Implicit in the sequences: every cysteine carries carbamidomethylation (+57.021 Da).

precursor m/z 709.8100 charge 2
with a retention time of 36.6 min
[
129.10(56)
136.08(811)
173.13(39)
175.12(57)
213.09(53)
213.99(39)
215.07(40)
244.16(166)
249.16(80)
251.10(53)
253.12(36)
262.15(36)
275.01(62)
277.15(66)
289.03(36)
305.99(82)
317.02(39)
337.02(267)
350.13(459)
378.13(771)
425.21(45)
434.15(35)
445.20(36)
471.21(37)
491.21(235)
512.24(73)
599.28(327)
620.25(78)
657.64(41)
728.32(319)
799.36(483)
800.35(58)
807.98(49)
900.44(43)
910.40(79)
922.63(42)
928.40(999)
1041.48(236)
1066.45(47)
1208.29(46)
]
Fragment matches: 928.40 (y(8)+), 136.08 (immonium Y), 378.13 (b(3)+), 799.36 (y(7)+), 350.13 (a(3)+), 599.28 (y(5)+), 728.32 (y(6)+), 1041.48 (y(9)+), 491.21 (b(4)+), 249.16 (internal YI-CO), 910.40 (y(8)-H2O+), 620.25 (b(5)+), 512.24 (y(4)+), 277.15 (internal YI), 175.12 (y(1)+), 251.10 (internal SY), 425.21 (y(3)+), 215.07 (b(2)+), 262.15 (y(2)+)
Sequence: [Acetyl]-GDYIEAESSYSR
Assignment confidence: 90%
Modified residues: acetylation on the N-terminus
Share of listed intensity explained: 80%
Protein match: Tetratricopeptide repeat protein 1 (TTC1, Q99614)
Observed mass: 1417.605 Da

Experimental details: The sample was taken from Homo sapiens. For digestion, trypsin was used. Fragmentation type: HCD.